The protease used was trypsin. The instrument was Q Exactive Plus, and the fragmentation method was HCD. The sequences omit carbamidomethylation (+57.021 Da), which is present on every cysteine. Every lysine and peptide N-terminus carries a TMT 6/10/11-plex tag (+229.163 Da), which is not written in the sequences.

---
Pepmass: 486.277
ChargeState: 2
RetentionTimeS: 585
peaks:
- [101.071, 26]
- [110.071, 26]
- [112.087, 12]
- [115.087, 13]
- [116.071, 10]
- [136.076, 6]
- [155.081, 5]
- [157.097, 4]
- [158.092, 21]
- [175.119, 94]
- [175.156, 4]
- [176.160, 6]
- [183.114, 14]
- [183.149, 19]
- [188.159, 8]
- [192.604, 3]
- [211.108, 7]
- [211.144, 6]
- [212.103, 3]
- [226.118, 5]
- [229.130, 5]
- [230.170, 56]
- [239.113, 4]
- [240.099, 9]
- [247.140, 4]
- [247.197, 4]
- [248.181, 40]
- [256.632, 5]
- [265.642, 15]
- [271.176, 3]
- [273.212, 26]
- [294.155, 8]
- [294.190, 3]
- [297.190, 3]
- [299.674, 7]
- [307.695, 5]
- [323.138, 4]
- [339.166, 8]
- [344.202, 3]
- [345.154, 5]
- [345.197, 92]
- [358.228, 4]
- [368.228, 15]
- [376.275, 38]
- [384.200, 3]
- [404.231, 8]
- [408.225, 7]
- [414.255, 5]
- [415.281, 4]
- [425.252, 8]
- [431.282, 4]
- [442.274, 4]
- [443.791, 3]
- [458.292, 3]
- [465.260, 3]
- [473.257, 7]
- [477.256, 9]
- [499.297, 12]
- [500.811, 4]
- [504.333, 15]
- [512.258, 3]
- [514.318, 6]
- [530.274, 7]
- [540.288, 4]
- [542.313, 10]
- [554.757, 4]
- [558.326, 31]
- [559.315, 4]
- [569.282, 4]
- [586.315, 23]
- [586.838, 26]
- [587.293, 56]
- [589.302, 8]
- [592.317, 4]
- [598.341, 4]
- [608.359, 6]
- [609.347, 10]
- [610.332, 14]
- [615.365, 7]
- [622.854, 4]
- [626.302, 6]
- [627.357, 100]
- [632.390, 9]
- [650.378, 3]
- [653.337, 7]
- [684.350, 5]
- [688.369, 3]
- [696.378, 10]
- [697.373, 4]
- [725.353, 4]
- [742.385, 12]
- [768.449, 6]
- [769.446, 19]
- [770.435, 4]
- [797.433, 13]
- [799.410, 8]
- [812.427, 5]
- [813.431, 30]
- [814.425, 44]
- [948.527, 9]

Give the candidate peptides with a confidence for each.
N[Deamidated]QGGPIR [99%]

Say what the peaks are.
Q immonium (101.071) | R-NH3 immonium (112.087) | y1-NH3 (158.092) | y1 (175.119) | int(GGP) (212.103) | whole tag (230.170) | y2-NH3 (271.176) | b1 (345.197) | y3-NH3 (368.228) | y4-NH3 (425.252) | y4 (442.274) | b2 (473.257) | y5 (499.297) | b3 (530.274) | b4-H2O (569.282) | b4 (587.293) | y6-NH3 (610.332) | y6 (627.357) | b5 (684.350) | b6 (797.433)